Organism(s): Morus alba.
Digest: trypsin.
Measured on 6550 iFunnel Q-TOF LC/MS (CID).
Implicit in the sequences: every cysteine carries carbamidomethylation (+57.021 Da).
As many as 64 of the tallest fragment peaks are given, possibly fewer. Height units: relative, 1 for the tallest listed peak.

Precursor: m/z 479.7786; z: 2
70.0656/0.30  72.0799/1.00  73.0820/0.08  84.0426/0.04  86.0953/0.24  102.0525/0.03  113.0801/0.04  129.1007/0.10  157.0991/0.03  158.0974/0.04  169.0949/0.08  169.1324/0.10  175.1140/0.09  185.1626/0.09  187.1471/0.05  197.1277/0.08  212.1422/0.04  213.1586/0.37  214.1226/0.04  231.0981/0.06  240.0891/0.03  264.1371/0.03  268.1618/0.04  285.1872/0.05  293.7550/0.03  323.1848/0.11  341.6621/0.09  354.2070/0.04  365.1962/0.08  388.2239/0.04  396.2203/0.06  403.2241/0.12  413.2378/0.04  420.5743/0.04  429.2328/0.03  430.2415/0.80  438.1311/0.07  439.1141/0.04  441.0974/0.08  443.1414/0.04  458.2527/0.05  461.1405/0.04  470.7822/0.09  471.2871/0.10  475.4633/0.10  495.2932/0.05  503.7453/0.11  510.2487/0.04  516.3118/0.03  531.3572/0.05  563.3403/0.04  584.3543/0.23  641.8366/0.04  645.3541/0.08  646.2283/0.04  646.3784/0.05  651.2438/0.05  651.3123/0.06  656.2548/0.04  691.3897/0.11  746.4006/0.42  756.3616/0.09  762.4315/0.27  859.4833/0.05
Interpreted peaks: y3 +VER at 403.2241; y4 +L at 516.3118; y5 +E at 645.3541; y6 +T at 746.4006; y7 +L at 859.4833; y7^2 at 430.2415; b2 +VL at 213.1586; a2 at 185.1626; internal TE at 231.0981; Imm-V at 72.0799; Imm-E-H2O at 84.0426; Imm-L/I at 86.0953; Imm-V isotope at 73.0820
Best candidate: VLTELVER (prob. 90%)
PTMs: none
Elemental formula: C42H75N11O14
Precursor error: -7.1 ppm
Share of listed intensity explained: 48%
Backbone bonds with an ion: 5 of 7